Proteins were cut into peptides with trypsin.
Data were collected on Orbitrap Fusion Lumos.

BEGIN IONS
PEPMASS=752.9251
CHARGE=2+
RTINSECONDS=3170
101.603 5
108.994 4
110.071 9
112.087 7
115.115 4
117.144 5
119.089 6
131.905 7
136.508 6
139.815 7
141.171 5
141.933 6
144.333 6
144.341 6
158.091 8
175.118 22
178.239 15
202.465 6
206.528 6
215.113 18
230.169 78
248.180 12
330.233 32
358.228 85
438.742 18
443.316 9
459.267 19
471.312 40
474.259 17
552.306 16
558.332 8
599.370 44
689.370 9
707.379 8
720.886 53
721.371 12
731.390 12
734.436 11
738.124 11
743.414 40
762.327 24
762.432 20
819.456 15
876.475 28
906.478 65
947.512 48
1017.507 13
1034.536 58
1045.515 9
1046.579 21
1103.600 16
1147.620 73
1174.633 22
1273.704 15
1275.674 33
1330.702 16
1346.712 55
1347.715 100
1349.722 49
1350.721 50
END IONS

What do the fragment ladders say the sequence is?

The 2+ precursor at m/z 752.9251 corresponds to a neutral mass of 1503.836 Da.

y series, read from the C-terminus, starting from water plus a proton (19.018):
y1 175.118: +156.100 = R
y ion 459.267: +284.149 = a gap that fits Q + R (order open)
y ion 558.332: +99.065 = V
y ion 743.414: +185.082 = a gap that fits A + N, or G + Q (order open)
y ion 906.478: +163.064 = Y
y ion 1034.536: +128.058 = Q
y ion 1147.620: +113.084 = L/I
MH+ exceeds the last y ion by 357.22, corresponding to Q with the terminal +229.16

The b-ion series, read from the N-terminus, with a start of 1.007 (one proton):
b1 358.228: +357.221 = Q with the terminal +229.16
b2 471.312: +113.084 = L/I
b3 599.370: +128.058 = Q
b4 762.432: +163.062 = Y
b5 819.456: +57.024 = G
b6 876.475: +57.019 = G
b7 947.512: +71.037 = A
b8 1046.579: +99.067 = V
b9 1103.600: +57.021 = G
b10 1174.633: +71.033 = A
b11 1273.704: +99.071 = V
The whole peptide (MH+ - H2O) lies 213.13 above the last b ion, matching a gap that fits G + R, or N + V (order open)

Between the cleavages of b 1273.704 and y 175.118, by the precursor mass: 57.03 = G

The matched sequence, (tmt)-QLQYGGAVGAVGR, has a theoretical mass of 1503.836 Da. Caveat: nothing in these steps tells L from I.

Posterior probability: 0.99
Marked peaks: 112.087: imm. R-NH3, 158.091: y1-NH3, 175.118: y1, 215.113: y2-NH3, 230.169: whole tag, 330.233: a1, 358.228: b1, 443.316: a2, 459.267: y5, 471.312: b2, 558.332: y6, 599.370: b3, 734.436: a4, 743.414: y9, 762.432: b4, 819.456: b5, 876.475: b6, 906.478: y10, 947.512: b7, 1017.507: y11-NH3, 1034.536: y11, 1046.579: b8, 1103.600: b9, 1147.620: y12, 1174.633: b10, 1273.704: b11